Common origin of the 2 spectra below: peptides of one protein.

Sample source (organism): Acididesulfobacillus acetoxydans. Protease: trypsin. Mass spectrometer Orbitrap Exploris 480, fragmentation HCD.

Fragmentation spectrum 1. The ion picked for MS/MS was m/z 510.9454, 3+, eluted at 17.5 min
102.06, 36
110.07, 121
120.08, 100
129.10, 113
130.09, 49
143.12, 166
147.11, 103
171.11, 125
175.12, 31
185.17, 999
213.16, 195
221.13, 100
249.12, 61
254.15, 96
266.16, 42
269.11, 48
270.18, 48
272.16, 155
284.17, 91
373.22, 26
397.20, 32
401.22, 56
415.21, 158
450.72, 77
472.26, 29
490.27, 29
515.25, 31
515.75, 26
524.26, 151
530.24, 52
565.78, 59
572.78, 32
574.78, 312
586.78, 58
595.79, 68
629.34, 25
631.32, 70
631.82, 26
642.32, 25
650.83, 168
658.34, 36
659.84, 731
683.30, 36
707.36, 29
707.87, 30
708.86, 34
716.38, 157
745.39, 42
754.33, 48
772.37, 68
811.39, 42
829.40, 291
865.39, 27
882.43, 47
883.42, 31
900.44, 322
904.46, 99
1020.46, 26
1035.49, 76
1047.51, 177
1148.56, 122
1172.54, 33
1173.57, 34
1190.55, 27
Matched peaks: {"147.11": "y(1) +K", "284.17": "y(2) +H", "415.21": "y(3) +M", "530.24": "y(4) +D", "658.34": "y(5) +K", "829.40": "y(7) +GN", "900.44": "y(8) +A", "450.72": "y(8)^2", "1047.51": "y(9) +F", "524.26": "y(9)^2", "1148.56": "y(10) +T", "574.78": "y(10)^2", "631.32": "y(11)^2 +L", "659.84": "y(12)^2 +G", "716.38": "y(13)^2 +I", "213.16": "b(2) +VI", "270.18": "b(3) +G", "129.10": "y(1)-H2O", "130.09": "y(1)-NH3", "266.16": "y(2)-H2O", "397.20": "y(3)-H2O", "811.39": "y(7)-H2O", "882.43": "y(8)-H2O", "883.42": "y(8)-NH3", "515.25": "y(9)-H2O^2", "515.75": "y(9)-NH3^2", "565.78": "y(10)-H2O^2", "650.83": "y(12)-H2O^2", "707.87": "y(13)-NH3^2", "185.17": "a(2)", "143.12": "int(IG-CO)", "171.11": "int(IG)", "221.13": "int(TF-CO)", "249.12": "int(TF)", "254.15": "int(GLT-H2O)", "269.11": "int(MH)", "272.16": "int(GLT)", "110.07": "H immonium", "120.08": "F immonium"}
Best hit: VIGLTFAGNKDMHK
Conf.: very strong

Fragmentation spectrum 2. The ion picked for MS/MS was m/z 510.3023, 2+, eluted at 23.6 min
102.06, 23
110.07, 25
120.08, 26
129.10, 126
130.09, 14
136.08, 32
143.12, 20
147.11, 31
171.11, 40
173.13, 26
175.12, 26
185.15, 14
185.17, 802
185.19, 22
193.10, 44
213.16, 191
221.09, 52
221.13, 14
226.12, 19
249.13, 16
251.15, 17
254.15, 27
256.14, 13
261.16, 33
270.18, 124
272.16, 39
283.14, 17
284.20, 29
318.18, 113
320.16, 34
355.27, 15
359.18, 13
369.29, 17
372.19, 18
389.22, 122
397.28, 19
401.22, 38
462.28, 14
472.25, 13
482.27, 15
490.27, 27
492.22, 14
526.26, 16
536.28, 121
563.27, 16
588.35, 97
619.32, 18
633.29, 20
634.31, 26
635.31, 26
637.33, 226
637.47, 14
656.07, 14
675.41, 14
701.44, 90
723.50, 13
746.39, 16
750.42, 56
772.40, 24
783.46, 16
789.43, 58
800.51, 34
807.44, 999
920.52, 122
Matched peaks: {"147.11": "y(1) +K", "261.16": "y(2) +N", "318.18": "y(3) +G", "389.22": "y(4) +A", "536.28": "y(5) +F", "637.33": "y(6) +T", "750.42": "y(7) +L", "807.44": "y(8) +G", "920.52": "y(9) +I", "213.16": "b(2) +VI", "270.18": "b(3) +G", "129.10": "y(1)-H2O", "130.09": "y(1)-NH3", "372.19": "y(4)-NH3", "619.32": "y(6)-H2O", "789.43": "y(8)-H2O", "185.17": "a(2)", "143.12": "int(IG-CO)", "171.11": "int(IG)", "221.13": "int(TF-CO)", "249.13": "int(TF)", "254.15": "int(GLT-H2O)", "272.16": "int(GLT)", "284.20": "int(IGL)", "320.16": "int(TFA)", "120.08": "F immonium"}
Best hit: VIGLTFAGNK
Conf.: very strong

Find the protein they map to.
Glutamine--fructose-6-phosphate aminotransferase [isomerizing] (glmS, A0A8S0VW29).

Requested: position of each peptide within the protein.
VIGLTFAGNK (543-552), VIGLTFAGNKDMHK (543-556).

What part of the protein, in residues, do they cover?
Together they cover 14 out of 608 residues (2%).